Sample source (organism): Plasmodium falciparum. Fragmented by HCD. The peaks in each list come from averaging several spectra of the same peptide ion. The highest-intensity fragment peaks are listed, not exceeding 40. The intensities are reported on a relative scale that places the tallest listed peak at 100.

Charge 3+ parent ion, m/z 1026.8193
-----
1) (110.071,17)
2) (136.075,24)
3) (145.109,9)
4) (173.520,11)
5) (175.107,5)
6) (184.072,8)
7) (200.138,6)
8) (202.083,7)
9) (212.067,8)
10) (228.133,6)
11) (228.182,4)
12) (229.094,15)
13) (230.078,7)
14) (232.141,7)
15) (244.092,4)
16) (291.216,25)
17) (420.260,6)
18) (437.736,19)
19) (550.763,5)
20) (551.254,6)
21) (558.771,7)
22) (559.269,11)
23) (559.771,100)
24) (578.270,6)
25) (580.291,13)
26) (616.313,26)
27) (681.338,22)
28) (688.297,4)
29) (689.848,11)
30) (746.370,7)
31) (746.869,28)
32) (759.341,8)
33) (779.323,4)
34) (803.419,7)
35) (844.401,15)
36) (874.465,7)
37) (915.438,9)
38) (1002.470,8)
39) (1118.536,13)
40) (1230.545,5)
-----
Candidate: [iTRAQ4plex]-NK[iTRAQ4plex]NNDEDIFNLENNNSAYTC[Carbamidomethyl]EK[iTRAQ4plex] - confident, 99%
Modifications: an iTRAQ 4-plex tag on the N-terminus, an iTRAQ 4-plex tag on K2, carbamidomethylation on C20 and an iTRAQ 4-plex tag on K22 | Calculated monoisotopic mass: 3077.4362 Da | Backbone bonds with an ion: 13 of 21 | Stretches of unproven order: N1-D5, E6-D7, E12-N15
Fragment ions: 136.08 [imm(Y)]; 145.11 [whole tag]; 184.07 [int NS-H2O]; 200.14 [int NL-CO]; 202.08 [int NS]; 228.13 [int NL]; 229.09 [int NN]; 230.08 [int ND]; 244.09 [int EN]; 291.22 [y1]; 420.26 [y2]; 437.74 [b5(2+)]; 550.76 [b7-H2O(2+)]; 551.25 [b7-NH3(2+)]; 559.77 [b7(2+)]; 580.29 [y3]; 616.31 [b8(2+)]; 681.34 [y4]; 689.85 [b9(2+)]; 746.87 [b10(2+)]; 803.42 [b11(2+)]; 844.40 [y5]; 874.47 [b5]; 915.44 [y6]; 1002.47 [y7]; 1118.54 [b7]